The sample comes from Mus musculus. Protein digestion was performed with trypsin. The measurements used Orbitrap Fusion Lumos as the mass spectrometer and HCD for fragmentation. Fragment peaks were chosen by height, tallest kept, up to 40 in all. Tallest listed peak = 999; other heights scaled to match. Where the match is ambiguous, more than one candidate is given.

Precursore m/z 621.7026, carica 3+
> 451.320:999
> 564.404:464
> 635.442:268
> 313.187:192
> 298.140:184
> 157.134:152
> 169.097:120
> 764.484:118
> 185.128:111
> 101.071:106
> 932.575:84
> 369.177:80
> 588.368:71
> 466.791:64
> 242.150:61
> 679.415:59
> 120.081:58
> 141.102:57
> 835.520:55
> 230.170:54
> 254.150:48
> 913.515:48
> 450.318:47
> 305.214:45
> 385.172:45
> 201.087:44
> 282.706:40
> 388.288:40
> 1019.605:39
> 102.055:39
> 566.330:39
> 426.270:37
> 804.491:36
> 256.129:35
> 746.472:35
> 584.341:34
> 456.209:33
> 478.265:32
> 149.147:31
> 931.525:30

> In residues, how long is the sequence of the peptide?
Its length is 15 residues.

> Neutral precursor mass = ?
M = (m/z − 1.00728) × 3 = 1862.086 Da.

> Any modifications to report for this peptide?
Yes, report a TMTpro tag on K15.

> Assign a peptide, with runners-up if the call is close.
ALQLGTLFSPAEALK[TMTpro]
Assignment confidence: 99%

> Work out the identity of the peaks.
{"451.32": "y1", "564.40": "y2", "282.71": "y2(2+)", "635.44": "y3", "764.48": "y4", "835.52": "y5", "932.58": "y6", "466.79": "y6(2+)", "1019.61": "y7", "185.13": "b2", "313.19": "b3", "426.27": "b4", "584.34": "b6", "931.53": "b9", "746.47": "y4-H2O", "566.33": "b6-H2O", "679.42": "b7-H2O", "913.52": "b9-H2O", "157.13": "a2", "141.10": "int(PA-CO)", "169.10": "int(PA)", "201.09": "int(AE)", "242.15": "int(LQ)", "256.13": "int(SPA)", "298.14": "int(PAE)", "369.18": "int(PAEA)", "385.17": "int(SPAE)", "101.07": "immonium Q", "102.06": "immonium E", "120.08": "immonium F", "305.21": "tag ion"}

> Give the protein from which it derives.
Enoyl-CoA delta isomerase 1, mitochondrial (Eci1, P42125), residues 192 to 206.